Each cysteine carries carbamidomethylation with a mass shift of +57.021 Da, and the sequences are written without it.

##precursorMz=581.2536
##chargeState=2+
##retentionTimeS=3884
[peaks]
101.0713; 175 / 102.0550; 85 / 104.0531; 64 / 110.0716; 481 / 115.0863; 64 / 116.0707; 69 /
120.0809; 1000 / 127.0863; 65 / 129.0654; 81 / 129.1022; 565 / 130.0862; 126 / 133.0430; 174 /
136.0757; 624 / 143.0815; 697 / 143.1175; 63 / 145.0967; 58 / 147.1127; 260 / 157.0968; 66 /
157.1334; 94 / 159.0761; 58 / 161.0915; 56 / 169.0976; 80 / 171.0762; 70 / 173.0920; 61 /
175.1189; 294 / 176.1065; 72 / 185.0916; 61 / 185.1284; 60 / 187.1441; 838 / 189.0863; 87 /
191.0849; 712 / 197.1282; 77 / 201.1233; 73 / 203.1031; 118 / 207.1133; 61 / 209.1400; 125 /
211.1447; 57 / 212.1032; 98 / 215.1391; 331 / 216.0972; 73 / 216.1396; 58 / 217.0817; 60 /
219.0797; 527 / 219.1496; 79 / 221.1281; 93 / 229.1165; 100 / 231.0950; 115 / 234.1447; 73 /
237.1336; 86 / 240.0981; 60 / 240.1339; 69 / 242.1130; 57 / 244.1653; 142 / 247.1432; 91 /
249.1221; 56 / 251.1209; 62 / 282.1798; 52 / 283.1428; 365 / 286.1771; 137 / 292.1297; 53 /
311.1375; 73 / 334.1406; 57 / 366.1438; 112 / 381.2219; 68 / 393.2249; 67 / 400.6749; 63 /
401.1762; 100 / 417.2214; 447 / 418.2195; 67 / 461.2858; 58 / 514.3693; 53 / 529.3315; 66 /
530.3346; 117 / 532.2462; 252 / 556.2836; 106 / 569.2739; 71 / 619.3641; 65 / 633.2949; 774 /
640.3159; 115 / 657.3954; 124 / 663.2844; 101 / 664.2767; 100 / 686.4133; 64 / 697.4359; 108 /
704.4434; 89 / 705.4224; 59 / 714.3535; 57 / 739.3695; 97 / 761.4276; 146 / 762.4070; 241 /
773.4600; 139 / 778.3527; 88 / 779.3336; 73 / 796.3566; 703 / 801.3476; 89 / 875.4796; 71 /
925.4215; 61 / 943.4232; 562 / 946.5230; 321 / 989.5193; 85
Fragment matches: {"imm. F": 120.08, "y6": 633.29, "a2": 191.08, "y7": 796.36, "imm. Y": 136.08, "y8": 943.42, "b2": 219.08, "y4": 417.22, "y1": 175.12, "y5": 532.25, "b3": 366.14, "y7-H2O": 778.35, "y7-NH3": 779.33, "imm. M": 104.05, "y8-H2O": 925.42}
Peptide: SMFYTDANGR [almost certain, 99%]
Modifications: none; Precursor error: +0.5 ppm; Explained intensity: 38%; Bond coverage: 6 of 9; Protein: alpha-mannosidase (DPMN_035724, A0A9D4M9P2); Residues: 1042-1051; Cleavage: one end was not made by the enzyme; Residues whose order the peaks leave open: S1-M2, A7-G9

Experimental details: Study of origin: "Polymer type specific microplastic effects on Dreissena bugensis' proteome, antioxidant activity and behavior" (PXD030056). Species sampled: Dreissena rostriformis bugensis. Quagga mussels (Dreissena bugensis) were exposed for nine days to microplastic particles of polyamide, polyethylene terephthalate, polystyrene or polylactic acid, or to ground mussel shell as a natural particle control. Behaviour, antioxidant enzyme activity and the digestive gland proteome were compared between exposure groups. Conditions of this sample: material: digestive gland. The enzyme used for digestion was trypsin. For these measurements the instrument was Q Exactive HF-X.